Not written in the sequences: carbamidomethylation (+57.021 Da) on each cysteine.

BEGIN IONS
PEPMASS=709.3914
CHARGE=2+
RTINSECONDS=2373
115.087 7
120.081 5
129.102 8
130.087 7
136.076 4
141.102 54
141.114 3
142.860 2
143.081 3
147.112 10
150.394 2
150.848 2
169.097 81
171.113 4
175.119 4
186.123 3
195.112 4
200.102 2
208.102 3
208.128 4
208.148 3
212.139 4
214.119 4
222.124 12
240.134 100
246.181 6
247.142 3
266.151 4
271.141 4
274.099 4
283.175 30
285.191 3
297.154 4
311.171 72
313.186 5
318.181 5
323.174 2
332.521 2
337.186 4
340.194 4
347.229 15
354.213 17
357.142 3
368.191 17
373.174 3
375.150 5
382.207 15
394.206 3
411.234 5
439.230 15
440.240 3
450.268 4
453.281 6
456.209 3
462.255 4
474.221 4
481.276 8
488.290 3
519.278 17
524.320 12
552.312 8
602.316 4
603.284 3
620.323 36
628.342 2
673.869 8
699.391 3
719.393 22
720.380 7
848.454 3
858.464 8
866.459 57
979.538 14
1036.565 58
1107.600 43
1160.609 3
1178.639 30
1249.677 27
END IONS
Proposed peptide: APAAAGIFVTGDTVK
Probability: 0.99
Competing matches: nothing close
Calculated mass: 1416.7613 Da
Error: +4.9 ppm
Explained intensity: 88%
Precursor neutral mass: 1416.768 Da
Peak annotations: int AA-CO (115.087), imm. F (120.081), y1-H2O (129.102), y1-NH3 (130.087), a2 (141.102), int AA (143.081), y1 (147.112), b2 (169.097), int GI (171.113), int AAG (200.102), a3 (212.139), int AAA (214.119), b3-H2O (222.124), b3 (240.134), y2 (246.181), int FV (247.142), int AAAG (271.141), a4 (283.175), b4 (311.171), int AAGI (313.186), int GIF (318.181), y3 (347.229), a5 (354.213), int PAAAG (368.191), int TGDT (375.150), b5 (382.207), a6 (411.234), b6 (439.230), y4 (462.255), int PAAAGI (481.276), y5 (519.278), a7 (524.320), b7 (552.312), y6-H2O (602.316), y6 (620.323), y14++ (673.869), y7 (719.393), y8-H2O (848.454), y8 (866.459), y9 (979.538), y10 (1036.565), y11 (1107.600), y12 (1178.639), y13 (1249.677)

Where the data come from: The protease here was trypsin. The instrument was Q Exactive, and the fragmentation method was HCD.